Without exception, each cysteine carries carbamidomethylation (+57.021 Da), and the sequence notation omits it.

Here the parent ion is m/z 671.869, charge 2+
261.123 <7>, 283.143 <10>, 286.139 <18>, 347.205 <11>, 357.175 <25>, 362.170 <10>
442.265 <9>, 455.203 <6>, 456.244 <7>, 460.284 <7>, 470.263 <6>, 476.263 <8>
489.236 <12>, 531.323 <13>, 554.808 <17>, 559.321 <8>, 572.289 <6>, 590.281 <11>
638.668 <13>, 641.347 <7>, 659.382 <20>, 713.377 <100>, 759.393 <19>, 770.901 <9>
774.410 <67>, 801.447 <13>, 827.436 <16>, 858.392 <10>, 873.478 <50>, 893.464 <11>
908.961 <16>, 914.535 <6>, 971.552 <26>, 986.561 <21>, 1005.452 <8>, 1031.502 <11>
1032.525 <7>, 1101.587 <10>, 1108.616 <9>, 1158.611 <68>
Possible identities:
- AIGDLVDQALTAR | secure
Formula: C57H99N17O20
Theoretical neutral mass: 1341.7252 Da
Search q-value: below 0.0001
Source protein: Efflux ABC transporter, permease/ATP-binding protein (MXAN_1097, Q1DDB6)
Position in protein: 52-64
Annotated peaks:
286.139,int. IGD
347.205,y3
357.175,b4
442.265,a5
456.244,int. LVDQ
460.284,y4
470.263,b5
531.323,y5
659.382,y6
774.410,y7
873.478,y8
986.561,y9
1101.587,y10
1158.611,y11
Likely also present: TPYLDPGYHGLELVAVDR [z=3] - b3 362.170, y5 559.321, b5 590.281, y7 801.447, y8 914.535, y9 971.552, y10 1108.616

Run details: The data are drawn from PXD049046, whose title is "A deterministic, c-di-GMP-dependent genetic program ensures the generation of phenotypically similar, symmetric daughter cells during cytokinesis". Sample: Myxococcus xanthus. Sample conditions: material: cells; treatment: biotin 100 µM and cephalexin 35 µg/ml; time: 4 h; medium: 1% CTT liquid medium; extract: streptavidin enrichment of biotinylated proteins, on-bead tryptic digest. enzyme=trypsin. MS2 spectra: HCD, acquired on Orbitrap Exploris 480.